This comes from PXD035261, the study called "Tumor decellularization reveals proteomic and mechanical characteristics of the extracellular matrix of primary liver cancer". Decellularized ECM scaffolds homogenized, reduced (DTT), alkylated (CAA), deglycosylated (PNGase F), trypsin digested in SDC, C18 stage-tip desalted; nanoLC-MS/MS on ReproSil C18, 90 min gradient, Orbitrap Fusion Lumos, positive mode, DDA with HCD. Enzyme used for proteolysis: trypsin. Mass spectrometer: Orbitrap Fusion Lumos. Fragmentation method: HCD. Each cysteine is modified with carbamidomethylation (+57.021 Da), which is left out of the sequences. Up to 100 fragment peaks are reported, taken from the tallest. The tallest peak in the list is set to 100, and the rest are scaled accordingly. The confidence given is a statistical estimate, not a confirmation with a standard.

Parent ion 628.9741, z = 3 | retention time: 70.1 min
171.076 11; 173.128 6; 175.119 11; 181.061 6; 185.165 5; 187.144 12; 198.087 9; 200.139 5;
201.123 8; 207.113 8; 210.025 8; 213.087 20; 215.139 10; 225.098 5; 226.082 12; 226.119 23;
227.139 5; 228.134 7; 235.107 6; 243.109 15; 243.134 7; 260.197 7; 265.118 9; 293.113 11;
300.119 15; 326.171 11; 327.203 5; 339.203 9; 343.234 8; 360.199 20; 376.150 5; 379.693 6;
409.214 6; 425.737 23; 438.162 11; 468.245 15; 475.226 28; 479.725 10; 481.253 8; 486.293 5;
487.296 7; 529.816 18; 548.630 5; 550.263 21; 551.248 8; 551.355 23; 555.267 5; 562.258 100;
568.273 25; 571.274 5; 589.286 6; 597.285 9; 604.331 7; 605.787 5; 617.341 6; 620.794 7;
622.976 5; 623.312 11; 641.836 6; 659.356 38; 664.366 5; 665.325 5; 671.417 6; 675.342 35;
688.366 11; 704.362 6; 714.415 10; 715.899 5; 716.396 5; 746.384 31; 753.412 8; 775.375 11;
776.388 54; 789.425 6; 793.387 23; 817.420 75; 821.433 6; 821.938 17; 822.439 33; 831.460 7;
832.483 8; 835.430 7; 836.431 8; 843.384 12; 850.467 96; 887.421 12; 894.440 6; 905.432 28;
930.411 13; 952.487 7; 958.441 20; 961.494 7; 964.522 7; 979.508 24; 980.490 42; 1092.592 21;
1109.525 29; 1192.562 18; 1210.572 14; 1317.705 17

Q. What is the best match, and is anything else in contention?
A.
- FREIAEAYETLSDANR (near certain, 99%)

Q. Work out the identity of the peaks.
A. y1+ at 175.12, y3+ at 360.20, y4+ at 475.23, y5+ at 562.26, y6+ at 675.34, y7+ at 776.39, y8+ at 905.43, b5+ at 617.34, b6+ at 746.38, b7+ at 817.42, b7++ at 409.21, b8+ at 980.49, b9+ at 1109.53, b9++ at 555.27, b10+ at 1210.57, b10++ at 605.79, y7-H2O++ at 379.69, y8-H2O+ at 887.42, b10-H2O+ at 1192.56, a7+ at 789.43, a8+ at 952.49, parent-H2O+++ at 622.98
Probably co-isolated: QNPDIPQLEPSDYLKK [z=3] - b2+ at 243.11, y4+ at 551.36, b5+ at 568.27, b6+ at 665.33, y6+ at 753.41, b7+ at 793.39, y7+ at 850.47, y8+ at 979.51, y9+ at 1092.59, y11+ at 1317.71